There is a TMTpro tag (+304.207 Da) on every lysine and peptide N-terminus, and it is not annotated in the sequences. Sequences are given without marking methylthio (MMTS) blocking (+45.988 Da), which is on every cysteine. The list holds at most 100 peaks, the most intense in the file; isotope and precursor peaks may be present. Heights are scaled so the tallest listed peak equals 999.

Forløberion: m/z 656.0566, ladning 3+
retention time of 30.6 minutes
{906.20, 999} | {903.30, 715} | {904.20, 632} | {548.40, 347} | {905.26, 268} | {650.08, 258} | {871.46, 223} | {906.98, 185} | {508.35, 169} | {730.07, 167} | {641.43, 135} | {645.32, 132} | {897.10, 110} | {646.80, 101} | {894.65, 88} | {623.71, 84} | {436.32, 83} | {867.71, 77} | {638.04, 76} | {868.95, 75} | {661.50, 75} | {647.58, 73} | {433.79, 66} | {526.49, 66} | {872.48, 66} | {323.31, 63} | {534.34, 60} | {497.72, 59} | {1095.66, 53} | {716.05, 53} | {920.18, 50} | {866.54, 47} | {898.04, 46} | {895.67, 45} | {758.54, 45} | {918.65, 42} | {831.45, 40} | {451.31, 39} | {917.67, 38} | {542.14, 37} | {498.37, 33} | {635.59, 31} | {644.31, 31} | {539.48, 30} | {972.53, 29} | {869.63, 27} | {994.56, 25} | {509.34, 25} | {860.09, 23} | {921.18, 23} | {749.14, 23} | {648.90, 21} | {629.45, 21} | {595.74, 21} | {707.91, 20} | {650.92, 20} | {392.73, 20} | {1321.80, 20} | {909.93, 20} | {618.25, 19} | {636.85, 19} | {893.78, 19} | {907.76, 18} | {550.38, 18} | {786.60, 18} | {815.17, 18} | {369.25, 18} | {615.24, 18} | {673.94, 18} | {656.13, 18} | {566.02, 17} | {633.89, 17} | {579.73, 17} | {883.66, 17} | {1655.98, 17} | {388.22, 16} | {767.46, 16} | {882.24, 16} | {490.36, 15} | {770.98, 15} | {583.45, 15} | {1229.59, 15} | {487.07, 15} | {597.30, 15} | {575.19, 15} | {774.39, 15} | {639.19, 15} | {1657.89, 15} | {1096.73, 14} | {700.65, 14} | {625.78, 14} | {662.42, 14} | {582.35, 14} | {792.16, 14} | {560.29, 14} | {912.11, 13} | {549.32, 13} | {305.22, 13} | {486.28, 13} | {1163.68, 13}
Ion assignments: y1 451.31, y2 508.35, y3 645.32, y3++ 323.31, y5 871.46, y5++ 436.32, y6 972.53, b2 866.54, b2++ 433.79, b3 994.56, b3++ 497.72, b4 1095.66, b4++ 548.40, b6++ 661.50, b7++ 730.07, b8++ 758.54, b4-H2O++ 539.48, precursor-H2O+++ 650.08, y2 isotope 509.34, y5 isotope 872.48, b4 isotope 1096.73
Match: KEQTPEHGK - firm, 99%
Modified residues: only the fixed ones; Molecular formula: C68[13C]21H147N17[15N]6O25; Theoretical neutral mass: 1965.1465 Da; Precursor error: +0.7 ppm; Cleavages seen: 6 of 8; Protein: Ribosomal L1 domain-containing protein 1 (RSL1D1, O76021); Organism: Homo sapiens

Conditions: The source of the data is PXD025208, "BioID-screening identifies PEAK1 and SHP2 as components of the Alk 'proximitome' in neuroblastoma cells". Sampled organism(s): Homo sapiens. Recorded for this sample: strain: neuroblastoma cell line expressing inducible ALK-BirA*; material: cells; extract: streptavidin pull-down of biotinylated proteins. Digestion protease: trypsin. Tandem mass spectra were obtained on Orbitrap Fusion Lumos by means of CID fragmentation. Low-resolution MS/MS; allow 0.5 m/z on fragment masses.